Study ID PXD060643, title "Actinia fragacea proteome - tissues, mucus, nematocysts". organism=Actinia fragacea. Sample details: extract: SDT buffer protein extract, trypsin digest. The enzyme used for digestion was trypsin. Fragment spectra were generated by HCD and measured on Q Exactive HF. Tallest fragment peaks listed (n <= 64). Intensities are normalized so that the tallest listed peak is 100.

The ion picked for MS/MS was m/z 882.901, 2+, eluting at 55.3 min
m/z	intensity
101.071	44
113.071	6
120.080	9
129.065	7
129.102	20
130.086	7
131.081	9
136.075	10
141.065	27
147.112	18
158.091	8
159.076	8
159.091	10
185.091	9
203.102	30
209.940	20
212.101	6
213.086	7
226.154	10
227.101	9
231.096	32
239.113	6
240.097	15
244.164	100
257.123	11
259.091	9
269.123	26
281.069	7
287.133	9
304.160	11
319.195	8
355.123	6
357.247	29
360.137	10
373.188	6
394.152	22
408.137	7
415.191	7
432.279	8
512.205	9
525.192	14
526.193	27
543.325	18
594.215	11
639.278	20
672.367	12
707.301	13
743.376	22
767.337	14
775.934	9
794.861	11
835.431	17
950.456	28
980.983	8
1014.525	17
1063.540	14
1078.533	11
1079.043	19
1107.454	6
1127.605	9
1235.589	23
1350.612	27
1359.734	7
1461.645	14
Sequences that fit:
#1 GTQQDGDIDYEWLPK, probability 99%
Modified residues: none
Elemental formula: C78H113N19O28
Intensity explained: 54%
Bond coverage: 12 of 14
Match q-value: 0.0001
Protein match: Translocon-associated protein subunit alpha (LOC116305411, A0A6P8IVP0)
Location: 267-281
Observed mass: 1763.787 Da
Peptide ends: one end was not made by the enzyme
Peaks accounted for:
- 147.112: y1
- 244.164: y2
- 357.247: y3
- 543.325: y4
- 672.367: y5
- 835.431: y6
- 950.456: y7
- 1063.540: y8
- 1235.589: y10
- 1350.612: y11
- 159.076: b2
- 287.133: b3
- 415.191: b4
- 129.102: y1-H2O
- 130.086: y1-NH3
- 226.154: y2-H2O
- 1461.645: y12-NH3
- 794.861: y13-H2O^2
- 141.065: b2-H2O
- 269.123: b3-H2O
- 512.205: b5-H2O
- 131.081: a2
- 257.123: QQ internal
- 408.137: DYE internal
- 594.215: DYEW internal
- 101.071: imm(Q)
- 136.075: imm(Y)
- 159.091: imm(W)